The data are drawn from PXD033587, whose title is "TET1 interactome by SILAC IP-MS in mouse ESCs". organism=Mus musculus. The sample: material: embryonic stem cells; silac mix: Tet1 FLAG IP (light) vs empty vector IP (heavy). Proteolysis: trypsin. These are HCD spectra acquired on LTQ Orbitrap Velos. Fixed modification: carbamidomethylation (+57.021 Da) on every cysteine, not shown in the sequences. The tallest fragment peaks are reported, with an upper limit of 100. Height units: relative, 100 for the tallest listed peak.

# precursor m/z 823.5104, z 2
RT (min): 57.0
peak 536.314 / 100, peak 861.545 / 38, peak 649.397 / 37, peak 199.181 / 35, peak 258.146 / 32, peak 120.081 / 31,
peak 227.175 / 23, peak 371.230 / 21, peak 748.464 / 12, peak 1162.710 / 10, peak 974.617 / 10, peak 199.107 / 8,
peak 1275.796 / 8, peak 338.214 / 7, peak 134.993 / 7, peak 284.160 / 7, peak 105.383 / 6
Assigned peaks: {"338.214": "y4", "536.314": "y6 +PT", "649.397": "y7 +L", "748.464": "y8 +V", "861.545": "y9 +L", "974.617": "y10 +L", "1162.710": "y12 +ST", "1275.796": "y13 +I", "227.175": "b2 +IL", "371.230": "b4 +SG", "199.181": "a2", "199.107": "internal PT", "258.146": "internal LSG"}
First choice: ILSGISTLLVLPTGAGK(+6)
Est. probability: 99%
PTMs: a heavy SILAC label on K17
Chemical formula: C69[13C]6H134N18O22
Calculated monoisotopic mass: 1645.0121 Da
Mass error: -3.6 ppm
Cleavages seen: 9 of 16
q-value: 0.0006
Protein: ATP-dependent DNA helicase Q4 (Recql4, Q75NR7)
Residues: 509-525
Precursor neutral mass: 1645.006 Da